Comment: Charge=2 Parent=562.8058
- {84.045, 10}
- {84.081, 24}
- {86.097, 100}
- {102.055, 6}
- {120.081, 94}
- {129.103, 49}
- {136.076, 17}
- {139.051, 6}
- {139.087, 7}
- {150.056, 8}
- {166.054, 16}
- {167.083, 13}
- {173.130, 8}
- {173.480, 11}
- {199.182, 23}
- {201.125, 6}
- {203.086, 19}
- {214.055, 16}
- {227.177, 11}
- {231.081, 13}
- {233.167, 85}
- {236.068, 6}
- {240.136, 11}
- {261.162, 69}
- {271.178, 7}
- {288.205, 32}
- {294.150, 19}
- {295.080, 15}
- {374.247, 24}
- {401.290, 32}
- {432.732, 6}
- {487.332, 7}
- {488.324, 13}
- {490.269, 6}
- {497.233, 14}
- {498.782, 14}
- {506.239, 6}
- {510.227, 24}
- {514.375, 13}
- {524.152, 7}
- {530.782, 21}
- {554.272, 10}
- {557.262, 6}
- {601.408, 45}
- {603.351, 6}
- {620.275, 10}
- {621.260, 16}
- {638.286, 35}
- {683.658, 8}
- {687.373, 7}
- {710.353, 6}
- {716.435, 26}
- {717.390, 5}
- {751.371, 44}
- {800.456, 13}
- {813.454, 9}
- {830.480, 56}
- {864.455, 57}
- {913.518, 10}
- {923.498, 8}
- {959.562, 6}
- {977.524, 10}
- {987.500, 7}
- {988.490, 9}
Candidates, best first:
1. FLLIQSEKM[Oxidation] (0.99)
Monoisotopic mass: 1123.5947 Da
Precursor error: +2.1 ppm
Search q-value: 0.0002
Protein: Intraflagellar transport protein 56 (IFT56, A0AVF1)
Location: 416-424
Observed mass: 1123.597 Da
Order not fixed by the main ion series: F1-L2, S6-E7
Peak assignments: 84.045: Imm-E-H2O | 84.081: Imm-K-NH3 | 86.097: Imm-L/I | 102.055: Imm-E | 120.081: Imm-F | 166.054: y1 | 199.182: internal LL-CO | 227.177: internal LL | 233.167: a2 | 261.162: b2 | 294.150: y2 | 374.247: b3 | 432.732: y7(2+) | 487.332: b4 | 510.227: y4 | 620.275: y5-H2O | 621.260: y5-NH3 | 638.286: y5 | 687.373: y6-CH4SO | 751.371: y6 | 800.456: y7-CH4SO | 813.454: b7-H2O | 864.455: y7 | 959.562: b8

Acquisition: The sample was taken from Homo sapiens. Recorded for this sample: run type: fraction series; strain: SK-N-MC expressing HLA-A*02:01; material: cells; health: Ewing sarcoma; treatment: interferon gamma; dose: 100 IU/mL; time: 24 h; extract: HLA class I peptides (bb7.2 immunoprecipitation); fraction: 5. The experiment did not involve protease digestion of the sample. Which instrument and fragmentation? Orbitrap Fusion and HCD.